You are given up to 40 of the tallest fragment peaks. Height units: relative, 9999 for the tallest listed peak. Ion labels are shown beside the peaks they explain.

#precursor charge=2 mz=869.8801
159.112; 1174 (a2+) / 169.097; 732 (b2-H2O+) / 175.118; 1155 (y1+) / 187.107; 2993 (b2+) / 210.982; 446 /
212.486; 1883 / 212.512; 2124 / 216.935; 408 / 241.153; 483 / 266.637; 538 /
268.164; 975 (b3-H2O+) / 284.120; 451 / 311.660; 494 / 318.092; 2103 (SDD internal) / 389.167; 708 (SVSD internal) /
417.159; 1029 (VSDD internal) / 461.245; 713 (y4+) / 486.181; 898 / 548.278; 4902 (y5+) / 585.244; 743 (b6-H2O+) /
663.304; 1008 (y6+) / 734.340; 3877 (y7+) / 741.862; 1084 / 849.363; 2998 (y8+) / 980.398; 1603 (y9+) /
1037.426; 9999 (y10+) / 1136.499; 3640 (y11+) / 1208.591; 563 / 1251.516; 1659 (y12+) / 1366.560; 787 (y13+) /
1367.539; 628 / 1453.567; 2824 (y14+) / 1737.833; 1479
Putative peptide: VSVSDDVGMDADSASQR
Posterior probability: 0.99
Mods: none; Theoretical neutral mass: 1737.7476 Da; Mass error: -1.1 ppm; Intensity explained: 80%; Cleavages seen: 13 of 16; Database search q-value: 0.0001

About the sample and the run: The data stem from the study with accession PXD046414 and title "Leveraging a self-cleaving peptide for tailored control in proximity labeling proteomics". The material is from Homo sapiens. Sample conditions: material: cells; extract: streptavidin pull-down of biotinylated proteins. enzyme=trypsin. Acquisition was done on Q Exactive HF. The software merged each recognised isotope cluster into one peak at charge 1.